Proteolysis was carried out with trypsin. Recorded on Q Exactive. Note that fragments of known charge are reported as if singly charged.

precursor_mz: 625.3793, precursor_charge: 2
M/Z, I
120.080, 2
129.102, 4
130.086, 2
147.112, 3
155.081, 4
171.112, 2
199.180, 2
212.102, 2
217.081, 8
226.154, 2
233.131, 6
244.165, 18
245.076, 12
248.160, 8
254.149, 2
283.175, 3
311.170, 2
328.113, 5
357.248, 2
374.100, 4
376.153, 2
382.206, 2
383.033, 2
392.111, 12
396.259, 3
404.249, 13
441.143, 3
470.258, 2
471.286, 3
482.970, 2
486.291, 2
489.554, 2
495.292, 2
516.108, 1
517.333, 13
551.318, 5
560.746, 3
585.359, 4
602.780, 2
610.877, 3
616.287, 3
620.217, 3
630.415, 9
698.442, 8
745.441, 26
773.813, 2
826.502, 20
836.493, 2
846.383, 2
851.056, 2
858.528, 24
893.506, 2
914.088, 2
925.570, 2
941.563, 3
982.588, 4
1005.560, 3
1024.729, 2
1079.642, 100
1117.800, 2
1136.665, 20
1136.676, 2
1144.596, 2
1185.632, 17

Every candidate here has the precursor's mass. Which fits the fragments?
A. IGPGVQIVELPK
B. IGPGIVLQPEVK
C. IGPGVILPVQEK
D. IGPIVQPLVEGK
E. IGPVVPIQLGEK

A (IGPGVQIVELPK). Counting the matched b and y ions gives 13 for A, 6 for B, 7 for C, 5 for D and 5 for E.

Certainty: very high
Identified fragments: 129.102 (y1-H2O), 130.086 (y1-NH3), 147.112 (y1), 155.081 (int GP), 171.112 (b2), 212.102 (int GPG), 226.154 (y2-H2O), 244.165 (y2), 254.149 (int PGV), 311.170 (int GPGV), 357.248 (y3), 382.206 (int PGVQ), 470.258 (int QIVE), 486.291 (y4), 495.292 (int PGVQI), 585.359 (y5), 698.442 (y6), 826.502 (y7), 893.506 (b9), 925.570 (y8), 982.588 (y9), 1079.642 (y10), 1136.665 (y11)